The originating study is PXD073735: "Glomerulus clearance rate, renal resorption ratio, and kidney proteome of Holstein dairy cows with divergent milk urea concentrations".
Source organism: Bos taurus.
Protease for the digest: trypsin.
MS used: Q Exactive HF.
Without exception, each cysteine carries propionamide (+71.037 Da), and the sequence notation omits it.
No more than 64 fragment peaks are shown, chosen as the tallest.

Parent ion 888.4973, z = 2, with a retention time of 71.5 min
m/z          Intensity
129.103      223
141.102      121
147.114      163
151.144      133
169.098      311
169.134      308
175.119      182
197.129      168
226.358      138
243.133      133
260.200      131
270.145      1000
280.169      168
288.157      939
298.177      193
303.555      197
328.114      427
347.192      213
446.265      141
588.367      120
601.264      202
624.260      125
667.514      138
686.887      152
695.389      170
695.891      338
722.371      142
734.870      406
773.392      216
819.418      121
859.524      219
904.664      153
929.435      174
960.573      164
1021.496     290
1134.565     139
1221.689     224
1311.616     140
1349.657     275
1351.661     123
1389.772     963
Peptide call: SSIVPAFNTGTITQVIK (prob. 99%)
Cleavages seen: 8 of 16 | From protein: AP-1 complex subunit gamma (AP1G1, A0AAA9TSD9) | Protein positions: 797-813 | Taxon: Bos taurus | Neutral mass: 1774.980 Da | Cleavage: one end was not made by the enzyme
Explained peaks: y_1-H2O 129.103, PA-CO internal 141.102, y_1 147.114, PA internal 169.098, VP-CO internal 169.134, VP internal 197.129, y_2 260.200, b_3-H2O 270.145, b_3 288.157, y_5 588.367, y_13-NH3++ 686.887, y_13++ 695.389, y_8 859.524, y_9 960.573, y_11 1221.689, y_13 1389.772